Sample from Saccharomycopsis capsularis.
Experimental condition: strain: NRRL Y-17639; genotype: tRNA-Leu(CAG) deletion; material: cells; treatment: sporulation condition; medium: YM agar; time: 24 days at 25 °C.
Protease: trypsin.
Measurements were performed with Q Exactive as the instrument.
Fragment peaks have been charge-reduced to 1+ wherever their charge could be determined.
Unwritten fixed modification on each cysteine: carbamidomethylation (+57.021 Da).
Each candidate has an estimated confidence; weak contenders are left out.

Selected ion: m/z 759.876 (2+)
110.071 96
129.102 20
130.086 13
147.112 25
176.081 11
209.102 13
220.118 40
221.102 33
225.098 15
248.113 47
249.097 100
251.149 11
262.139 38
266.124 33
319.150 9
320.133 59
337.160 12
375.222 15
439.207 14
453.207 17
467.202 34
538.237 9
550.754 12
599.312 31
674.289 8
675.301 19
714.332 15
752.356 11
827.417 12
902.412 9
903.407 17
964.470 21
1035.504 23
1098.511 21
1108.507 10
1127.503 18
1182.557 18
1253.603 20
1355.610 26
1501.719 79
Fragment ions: 249.097 [b2-NH3] | 110.071 [Imm-H] | 320.133 [b3-NH3] | 248.113 [b2-H2O] | 262.139 [y2] | 467.202 [b4-NH3] | 266.124 [b2] | 599.312 [y5] | 1355.610 [b12-NH3] | 147.112 [y1] | 1035.504 [y9] | 964.470 [y8] | 1253.603 [y11] | 129.102 [y1-H2O] | 675.301 [b6-NH3] | 1127.503 [b10-NH3] | 453.207 [internal HIDS] | 903.407 [b8-NH3] | 714.332 [y6] | 375.222 [y3] | 225.098 [internal SH] | 209.102 [internal HA] | 130.086 [y1-NH3] | 827.417 [y7] | 337.160 [b3] | 251.149 [internal HI] | 319.150 [b3-H2O] | 902.412 [b8-H2O] | 538.237 [b5-NH3]
First choice: QHAFAHIDSHLDK (confidence 99%)
Modifications: none | Chemical formula: C67H99N21O20 | Explained intensity: 75% | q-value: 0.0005 | From protein: Translation elongation factor EF-3 (DASC09_002270, A0AAV5QDZ7) | Location: 740-752